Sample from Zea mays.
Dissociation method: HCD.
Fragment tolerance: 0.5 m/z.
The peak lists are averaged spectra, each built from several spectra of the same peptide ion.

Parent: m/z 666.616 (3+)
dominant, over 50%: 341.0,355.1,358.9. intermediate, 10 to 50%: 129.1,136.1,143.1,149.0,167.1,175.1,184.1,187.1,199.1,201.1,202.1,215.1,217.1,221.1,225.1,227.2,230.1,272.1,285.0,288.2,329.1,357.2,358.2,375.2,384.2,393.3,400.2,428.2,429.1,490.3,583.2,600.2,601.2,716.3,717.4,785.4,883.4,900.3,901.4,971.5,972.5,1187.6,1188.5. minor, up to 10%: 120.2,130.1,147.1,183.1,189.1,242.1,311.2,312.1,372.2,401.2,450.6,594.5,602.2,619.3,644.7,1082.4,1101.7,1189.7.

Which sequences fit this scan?
1) NDVAAEISEADS(+79.97)PEDSLR, 0.99

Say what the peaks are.
175.1 y1
230.1 b2
288.2 y2
312.1 b3-NH3
329.1 b3
357.2 y3-H2O or b7++
358.2 y3-NH3
358.9 y6++
372.2 a4
375.2 y3
393.3 y7-H3PO4++
400.2 b4
490.3 y4
583.2 b6-NH3
600.2 b6
619.3 y5
716.3 y6
717.4 y6 M+1
785.4 y7-H3PO4
883.4 y7
900.3 y8-H3PO4
901.4 y8-H3PO4 M+1

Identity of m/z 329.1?
The ion observed at m/z 329.1 is b3. It represents the first 3 residues (NDV), charge 1+.

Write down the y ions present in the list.
y1, y2, y3, y4, y5, y6 and y7.

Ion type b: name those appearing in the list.
b2, b3, b4 and b6.